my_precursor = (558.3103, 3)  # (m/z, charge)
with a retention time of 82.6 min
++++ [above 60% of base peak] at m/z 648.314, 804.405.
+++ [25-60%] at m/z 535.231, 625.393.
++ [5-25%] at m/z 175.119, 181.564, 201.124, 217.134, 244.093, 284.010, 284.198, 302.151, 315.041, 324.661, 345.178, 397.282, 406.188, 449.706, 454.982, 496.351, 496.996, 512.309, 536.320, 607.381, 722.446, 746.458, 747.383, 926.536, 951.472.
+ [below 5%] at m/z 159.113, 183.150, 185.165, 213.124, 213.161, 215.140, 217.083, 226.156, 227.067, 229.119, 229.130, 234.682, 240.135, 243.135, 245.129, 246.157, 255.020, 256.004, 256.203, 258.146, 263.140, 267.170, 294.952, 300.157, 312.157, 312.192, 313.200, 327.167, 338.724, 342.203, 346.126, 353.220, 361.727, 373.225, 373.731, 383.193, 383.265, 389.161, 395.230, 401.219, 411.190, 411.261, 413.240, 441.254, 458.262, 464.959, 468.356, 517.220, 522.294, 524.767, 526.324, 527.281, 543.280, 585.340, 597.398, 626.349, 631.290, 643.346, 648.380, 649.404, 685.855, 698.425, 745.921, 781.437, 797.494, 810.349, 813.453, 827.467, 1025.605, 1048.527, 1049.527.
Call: LK[Acetyl]LVEPFGVLEC[Carbamidomethyl]AR (leaning); else [Acetyl]-LKLVEPFGVLEC[Carbamidomethyl]AR (doubtful)
These differ only in where the modification sits.
Precursor neutral mass: 1671.909 Da
Assignments (first sequence): 175.119 = y1, 246.157 = y2, 406.188 = y3, 535.231 = y4, 648.314 = y5, 324.661 = y5^2+, 747.383 = y6, 804.405 = y7, 951.472 = y8, 1048.527 = y9, 524.767 = y9^2+, 284.198 = b2, 397.282 = b3, 496.351 = b4, 625.393 = b5, 313.200 = b5^2+, 722.446 = b6, 361.727 = b6^2+, 926.536 = b8, 1025.605 = b9, 229.130 = y2-NH3, 389.161 = y3-NH3, 517.220 = y4-H2O, 631.290 = y5-NH3, 267.170 = b2-NH3, 607.381 = b5-H2O, 256.203 = a2, 468.356 = a4, 597.398 = a5, 185.165 = internal LV-CO, 201.124 = internal VE-CO, 213.161 = internal LV, 215.140 = internal LE-CO, 217.134 = internal PF-CO, 229.119 = internal VE, 243.135 = internal LE, 245.129 = internal PF, 302.151 = internal PFG, 342.203 = internal LVE, 383.265 = internal K[Acetyl]LV, 401.219 = internal PFGV, 512.309 = internal K[Acetyl]LVE, 643.346 = internal PFGVLE, 1049.527 = y9 iso1

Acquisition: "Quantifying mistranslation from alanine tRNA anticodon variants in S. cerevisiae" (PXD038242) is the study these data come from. The sample was obtained from Saccharomyces cerevisiae. The sample: material: cells; medium: medium lacking leucine and uracil. The protease here was trypsin. Spectra were recorded on Orbitrap Eclipse using HCD fragmentation.